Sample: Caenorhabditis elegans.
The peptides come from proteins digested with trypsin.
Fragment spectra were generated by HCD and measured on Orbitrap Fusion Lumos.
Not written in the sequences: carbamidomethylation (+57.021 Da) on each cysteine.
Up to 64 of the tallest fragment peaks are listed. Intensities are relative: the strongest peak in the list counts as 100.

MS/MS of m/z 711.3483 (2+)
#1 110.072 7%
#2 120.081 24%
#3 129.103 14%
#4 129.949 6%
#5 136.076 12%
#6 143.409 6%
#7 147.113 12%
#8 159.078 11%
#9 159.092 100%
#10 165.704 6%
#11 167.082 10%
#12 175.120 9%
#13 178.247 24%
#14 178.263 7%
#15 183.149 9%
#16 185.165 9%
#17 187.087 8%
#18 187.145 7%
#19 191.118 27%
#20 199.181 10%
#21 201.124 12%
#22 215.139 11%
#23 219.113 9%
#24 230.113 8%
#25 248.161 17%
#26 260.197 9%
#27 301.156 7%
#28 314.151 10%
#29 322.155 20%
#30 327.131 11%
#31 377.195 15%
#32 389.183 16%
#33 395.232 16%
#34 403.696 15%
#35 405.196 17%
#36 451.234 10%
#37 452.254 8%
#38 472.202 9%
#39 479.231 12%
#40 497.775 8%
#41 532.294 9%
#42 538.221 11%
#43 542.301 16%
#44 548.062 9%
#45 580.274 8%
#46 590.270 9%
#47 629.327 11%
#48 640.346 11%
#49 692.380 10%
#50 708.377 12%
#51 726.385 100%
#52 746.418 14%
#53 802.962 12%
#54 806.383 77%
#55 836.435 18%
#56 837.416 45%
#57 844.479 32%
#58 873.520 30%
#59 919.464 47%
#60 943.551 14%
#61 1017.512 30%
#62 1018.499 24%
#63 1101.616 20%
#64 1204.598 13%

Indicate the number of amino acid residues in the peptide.
11 residues in total.

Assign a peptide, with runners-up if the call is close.
AFWYQPSFFTK
ID confidence: confident

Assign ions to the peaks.
120.081 -> immonium F | 129.103 -> y1-H2O | 136.076 -> immonium Y | 147.113 -> y1 | 159.092 -> immonium W | 191.118 -> a2 | 219.113 -> b2 | 248.161 -> y2 | 377.195 -> a3 | 389.183 -> int(YQP) | 395.232 -> y3 | 405.196 -> b3 | 479.231 -> int(PSFF) | 542.301 -> y4 | 629.327 -> y5 | 708.377 -> y6-H2O | 726.385 -> y6 | 836.435 -> y7-H2O | 837.416 -> y7-NH3 | 1017.512 -> y8